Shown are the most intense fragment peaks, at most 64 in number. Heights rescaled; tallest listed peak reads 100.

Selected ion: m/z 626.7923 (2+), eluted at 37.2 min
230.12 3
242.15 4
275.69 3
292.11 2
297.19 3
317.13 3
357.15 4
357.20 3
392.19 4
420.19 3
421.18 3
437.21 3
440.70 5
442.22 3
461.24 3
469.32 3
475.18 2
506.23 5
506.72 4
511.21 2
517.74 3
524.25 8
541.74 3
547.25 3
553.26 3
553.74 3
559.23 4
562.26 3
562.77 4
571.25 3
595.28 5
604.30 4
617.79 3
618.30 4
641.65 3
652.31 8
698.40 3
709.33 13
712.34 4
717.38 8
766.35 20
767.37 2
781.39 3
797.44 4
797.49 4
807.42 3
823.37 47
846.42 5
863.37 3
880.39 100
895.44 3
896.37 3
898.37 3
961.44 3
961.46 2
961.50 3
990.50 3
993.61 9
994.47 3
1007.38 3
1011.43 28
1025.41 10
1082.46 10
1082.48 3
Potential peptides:
  GLAMGGGGGASFDR [high, 99%]
Modifications: none
Monoisotopic mass: 1251.5666 Da
Intensity explained: 63%
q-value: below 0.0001
Order not shown by the fragments: G1-L2, F12-R14
What each peak is: 880.39 [y10], 823.37 [y9], 1011.43 [y11], 766.35 [y8], 709.33 [y7], 1082.46 [y12], 524.25 [y4], 652.31 [y6], 506.23 [y11++], 595.28 [y5], 440.70 [y10++], 242.15 [b3], 541.74 [y12++], 863.37 [y10-NH3], 617.79 [parent-H2O++], 317.13 [AMGG internal], 437.21 [y3], 420.19 [y3-NH3]

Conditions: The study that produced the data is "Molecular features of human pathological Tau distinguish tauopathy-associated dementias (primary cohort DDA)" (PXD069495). Source organism: Homo sapiens. Sample details: material: cerebral cortex; clinical group: chronic traumatic encephalopathy; extract: sarkosyl-insoluble fraction. For digestion, trypsin was used. Run on timsTOF Pro.